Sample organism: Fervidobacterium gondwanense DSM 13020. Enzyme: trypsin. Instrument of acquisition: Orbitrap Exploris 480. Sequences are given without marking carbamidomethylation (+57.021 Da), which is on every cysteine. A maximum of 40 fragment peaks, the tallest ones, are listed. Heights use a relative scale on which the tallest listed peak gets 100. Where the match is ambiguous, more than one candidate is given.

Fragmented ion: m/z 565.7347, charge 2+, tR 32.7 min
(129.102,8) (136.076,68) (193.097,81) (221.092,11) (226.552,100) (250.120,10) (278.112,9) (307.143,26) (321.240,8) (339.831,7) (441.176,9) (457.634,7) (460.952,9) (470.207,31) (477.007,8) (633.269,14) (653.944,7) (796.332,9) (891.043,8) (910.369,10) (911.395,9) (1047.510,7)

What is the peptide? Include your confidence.
GYNYYYCK
Reliability: 99%
Also possible: nothing close

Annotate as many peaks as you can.
129.102 y1-H2O
136.076 imm. Y
193.097 a2
221.092 b2
250.120 int(YN-CO)
278.112 int(YN)
307.143 y2
441.176 int(YNY)
470.207 y3
633.269 y4
796.332 y5
910.369 y6

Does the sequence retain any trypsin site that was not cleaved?
There are none.

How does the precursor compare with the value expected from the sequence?
A theoretical m/z of 565.7342 puts the error at +0.9 ppm.

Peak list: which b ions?
b2.

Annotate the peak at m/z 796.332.
m/z 796.332 is identified as y5, representing the last 5 residues (YYYCK), charge 1+.